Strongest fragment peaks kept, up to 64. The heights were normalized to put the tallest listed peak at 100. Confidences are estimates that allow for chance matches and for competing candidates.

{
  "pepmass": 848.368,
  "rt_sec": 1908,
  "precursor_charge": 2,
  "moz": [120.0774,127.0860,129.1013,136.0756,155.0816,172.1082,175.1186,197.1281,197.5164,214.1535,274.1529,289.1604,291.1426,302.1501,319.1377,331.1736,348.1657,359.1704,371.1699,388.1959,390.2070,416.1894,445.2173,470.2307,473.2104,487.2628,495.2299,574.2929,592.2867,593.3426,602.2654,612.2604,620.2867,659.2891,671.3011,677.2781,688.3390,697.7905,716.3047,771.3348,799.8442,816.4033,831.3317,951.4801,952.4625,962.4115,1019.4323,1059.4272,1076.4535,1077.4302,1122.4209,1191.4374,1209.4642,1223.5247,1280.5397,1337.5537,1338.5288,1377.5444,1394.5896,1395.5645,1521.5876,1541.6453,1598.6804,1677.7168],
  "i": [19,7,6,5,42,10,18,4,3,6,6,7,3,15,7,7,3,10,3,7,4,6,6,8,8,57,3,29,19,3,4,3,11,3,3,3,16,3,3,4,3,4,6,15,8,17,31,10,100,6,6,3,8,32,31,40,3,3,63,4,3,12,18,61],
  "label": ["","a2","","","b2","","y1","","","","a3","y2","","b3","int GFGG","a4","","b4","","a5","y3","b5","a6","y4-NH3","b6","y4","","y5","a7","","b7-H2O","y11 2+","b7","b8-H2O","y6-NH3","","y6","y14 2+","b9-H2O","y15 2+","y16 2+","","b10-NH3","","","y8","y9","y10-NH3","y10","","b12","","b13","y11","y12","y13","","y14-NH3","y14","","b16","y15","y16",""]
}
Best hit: PGFGGGFGGNC[Carbamidomethyl]NSPTNR
Confidence in the match: 0.99
Not ruled out: none found
Modified residues: carbamidomethylation on C11; Formula: C70H102N24O24S; Calculated mass: 1694.7220 Da; Explained intensity: 80%; Bonds covered: 15 of 16; Species: Sordaria macrospora; Precursor neutral mass: 1694.721 Da; Peptide ends: one end was not made by the enzyme

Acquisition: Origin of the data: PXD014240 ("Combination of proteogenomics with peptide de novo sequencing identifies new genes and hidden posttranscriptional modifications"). The sample was taken from Sordaria macrospora. The protease used was trypsin.